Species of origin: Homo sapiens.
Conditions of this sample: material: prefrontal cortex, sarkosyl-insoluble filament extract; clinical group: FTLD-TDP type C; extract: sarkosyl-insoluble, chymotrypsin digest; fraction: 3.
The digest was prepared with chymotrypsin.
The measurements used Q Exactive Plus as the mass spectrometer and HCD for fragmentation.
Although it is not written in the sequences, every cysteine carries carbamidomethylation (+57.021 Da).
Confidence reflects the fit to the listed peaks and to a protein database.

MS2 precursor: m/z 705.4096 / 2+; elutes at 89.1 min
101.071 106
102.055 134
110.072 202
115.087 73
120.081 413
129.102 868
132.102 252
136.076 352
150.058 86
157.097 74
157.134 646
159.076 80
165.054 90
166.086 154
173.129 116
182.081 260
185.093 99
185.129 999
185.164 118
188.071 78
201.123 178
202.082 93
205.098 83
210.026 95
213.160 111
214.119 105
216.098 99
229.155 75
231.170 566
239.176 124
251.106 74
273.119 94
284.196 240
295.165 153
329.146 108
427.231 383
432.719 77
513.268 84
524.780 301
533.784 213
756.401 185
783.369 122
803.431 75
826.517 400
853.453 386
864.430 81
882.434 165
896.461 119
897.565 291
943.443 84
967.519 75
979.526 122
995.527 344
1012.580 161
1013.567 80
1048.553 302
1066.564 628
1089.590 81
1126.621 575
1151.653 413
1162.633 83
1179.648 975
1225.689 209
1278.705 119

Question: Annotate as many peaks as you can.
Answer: 132.102 = y1, 157.134 = a2, 159.076 = internal AS, 173.129 = internal SI-CO, 185.129 = b2, 201.123 = internal SI, 213.160 = y2-H2O, 214.119 = internal VN, 231.170 = y2, 284.196 = b3, 329.146 = internal VND, 513.268 = b5, 524.780 = b11-H2O++, 533.784 = b11++, 826.517 = y8, 979.526 = b10, 1012.580 = y10, 1048.553 = b11-H2O, 1066.564 = b11, 1126.621 = y11, 1151.653 = a12, 1162.633 = b12-NH3, 1179.648 = b12, 1225.689 = y12, 1278.705 = b13

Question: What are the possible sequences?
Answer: ALVNDAPRAASIVL (0.99)

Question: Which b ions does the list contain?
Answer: b2, b3, b5, b10, b11, b12 and b13.

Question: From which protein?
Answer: Rap guanine nucleotide exchange factor 4 (RAPGEF4, Q8WZA2), residues 425 to 438.

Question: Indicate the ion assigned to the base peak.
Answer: m/z 185.129 is assigned as b2, that is, the first 2 residues (AL), charge 1+.